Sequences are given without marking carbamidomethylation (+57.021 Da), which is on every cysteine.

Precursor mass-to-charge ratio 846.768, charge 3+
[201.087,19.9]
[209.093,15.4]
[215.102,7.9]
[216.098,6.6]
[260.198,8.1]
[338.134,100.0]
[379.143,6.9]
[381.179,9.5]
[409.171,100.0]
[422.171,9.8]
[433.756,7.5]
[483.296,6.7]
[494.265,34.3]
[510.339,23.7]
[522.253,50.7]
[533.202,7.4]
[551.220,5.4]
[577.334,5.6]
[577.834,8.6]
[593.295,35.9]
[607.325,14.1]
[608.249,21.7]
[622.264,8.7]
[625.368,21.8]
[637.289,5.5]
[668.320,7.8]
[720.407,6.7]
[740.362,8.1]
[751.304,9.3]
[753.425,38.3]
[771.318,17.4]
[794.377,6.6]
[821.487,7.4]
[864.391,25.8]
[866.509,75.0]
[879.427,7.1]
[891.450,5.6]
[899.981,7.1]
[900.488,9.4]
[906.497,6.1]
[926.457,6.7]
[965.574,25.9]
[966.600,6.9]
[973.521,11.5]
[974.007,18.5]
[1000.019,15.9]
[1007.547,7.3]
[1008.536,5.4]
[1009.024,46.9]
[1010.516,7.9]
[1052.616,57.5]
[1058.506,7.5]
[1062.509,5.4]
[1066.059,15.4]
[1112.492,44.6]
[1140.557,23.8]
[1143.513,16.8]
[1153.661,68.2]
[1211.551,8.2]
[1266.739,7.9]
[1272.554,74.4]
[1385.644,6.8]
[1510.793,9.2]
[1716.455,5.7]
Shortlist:
1. [-17.0265]-QPEAIAFCKDEITSVLQDHLIK (confidence 0.99)
Modifications: cyclisation to pyroglutamate on the N-terminus | Molecular formula: C113H180N28O36S | Monoisotopic mass: 2537.2836 Da | Explained intensity: 70% | Precursor neutral mass: 2537.282 Da | Stretches of unproven order: Q1-P2, C8-K9, H19-L20, I21-K22
What each peak is:
201.087: internal-EA
209.093: b2
260.198: y2
338.134: b3
379.143: internal-AFC
381.179: a4
409.171: b4
433.756: y7^2+
483.296: y8^2+
510.339: y4
522.253: b5
533.202: internal-CKDE
577.334: y10^2+
593.295: b6
625.368: y5
740.362: b7
753.425: y6
866.509: y7
891.450: y15-NH3^2+
899.981: y15^2+
900.488: y15^2+ isotope
965.574: y8
1000.019: y17-H2O^2+
1009.024: y17^2+
1052.616: y9
1143.513: b10
1153.661: y10
1266.739: y11
1272.554: b11
1385.644: b12
1510.793: y13

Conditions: Organism of origin: Homo sapiens. Sample conditions: run type: fraction series; strain: MHCC97H; material: cells; health: hepatocellular carcinoma; method: Q Exactive, data-dependent LC-MS/MS; fraction: fraction 11. Note that fragmentation was by HCD.